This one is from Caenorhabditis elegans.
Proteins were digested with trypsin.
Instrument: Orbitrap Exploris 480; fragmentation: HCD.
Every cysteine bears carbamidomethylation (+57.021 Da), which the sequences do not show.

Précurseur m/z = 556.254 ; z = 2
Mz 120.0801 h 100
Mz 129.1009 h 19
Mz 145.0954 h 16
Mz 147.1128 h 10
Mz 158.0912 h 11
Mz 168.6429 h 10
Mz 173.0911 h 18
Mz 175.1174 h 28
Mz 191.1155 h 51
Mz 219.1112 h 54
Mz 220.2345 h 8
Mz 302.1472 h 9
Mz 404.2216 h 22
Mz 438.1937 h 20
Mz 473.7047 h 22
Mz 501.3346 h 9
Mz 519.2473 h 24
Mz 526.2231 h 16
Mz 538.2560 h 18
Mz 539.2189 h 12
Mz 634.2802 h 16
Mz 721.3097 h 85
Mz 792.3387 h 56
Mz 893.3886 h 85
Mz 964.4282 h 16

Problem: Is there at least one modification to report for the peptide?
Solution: The answer is no.

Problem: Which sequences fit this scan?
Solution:
* FATASDDGTAR, 99%

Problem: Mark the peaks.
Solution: 120.0801 (imm(F)), 145.0954 (internal AT-28), 158.0912 (y1-17), 173.0911 (internal AT), 175.1174 (y1), 191.1155 (a2), 219.1112 (b2), 302.1472 (b3-18), 404.2216 (y4), 438.1937 (y9-18^2), 519.2473 (y5), 634.2802 (y6), 721.3097 (y7), 792.3387 (y8), 893.3886 (y9), 964.4282 (y10)

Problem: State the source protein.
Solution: pre-mRNA 3' end processing protein pfs-2 (pfs-2, U4PCM1), residues 232 to 242.

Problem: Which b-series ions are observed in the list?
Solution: b2.

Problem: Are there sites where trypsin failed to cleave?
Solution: Missed cleavages: none.

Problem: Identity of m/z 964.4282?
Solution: It is y10 at m/z 964.4282: the last 10 residues (ATASDDGTAR), charge 1+.